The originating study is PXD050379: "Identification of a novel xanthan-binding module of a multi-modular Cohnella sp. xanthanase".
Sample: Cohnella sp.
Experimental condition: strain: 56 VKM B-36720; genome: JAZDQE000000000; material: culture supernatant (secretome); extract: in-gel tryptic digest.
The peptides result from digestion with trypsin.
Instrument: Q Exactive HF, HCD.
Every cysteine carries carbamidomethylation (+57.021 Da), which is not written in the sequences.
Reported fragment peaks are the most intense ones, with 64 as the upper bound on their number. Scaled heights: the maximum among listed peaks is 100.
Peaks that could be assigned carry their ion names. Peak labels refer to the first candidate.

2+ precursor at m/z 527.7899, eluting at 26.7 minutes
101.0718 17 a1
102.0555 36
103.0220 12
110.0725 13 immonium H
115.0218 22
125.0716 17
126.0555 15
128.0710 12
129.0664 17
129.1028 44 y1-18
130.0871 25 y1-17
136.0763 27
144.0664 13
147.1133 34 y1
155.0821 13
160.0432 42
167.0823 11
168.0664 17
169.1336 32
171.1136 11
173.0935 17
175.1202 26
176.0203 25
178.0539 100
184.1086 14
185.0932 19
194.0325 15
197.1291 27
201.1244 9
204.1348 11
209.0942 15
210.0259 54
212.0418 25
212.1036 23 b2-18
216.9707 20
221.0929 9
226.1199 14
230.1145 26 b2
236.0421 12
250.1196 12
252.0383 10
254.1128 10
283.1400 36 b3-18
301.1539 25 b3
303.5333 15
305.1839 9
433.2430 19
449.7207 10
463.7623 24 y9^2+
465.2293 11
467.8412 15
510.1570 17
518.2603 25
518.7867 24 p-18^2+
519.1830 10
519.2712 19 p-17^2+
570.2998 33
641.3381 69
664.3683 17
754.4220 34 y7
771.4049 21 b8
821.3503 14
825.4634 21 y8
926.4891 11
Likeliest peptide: QTAAQSIAHK [strong, 95%]
Modifications: none; Monoisotopic mass: 1053.5567 Da; Measured neutral mass: 1053.565 Da; Residues the ladder does not order: A4-A8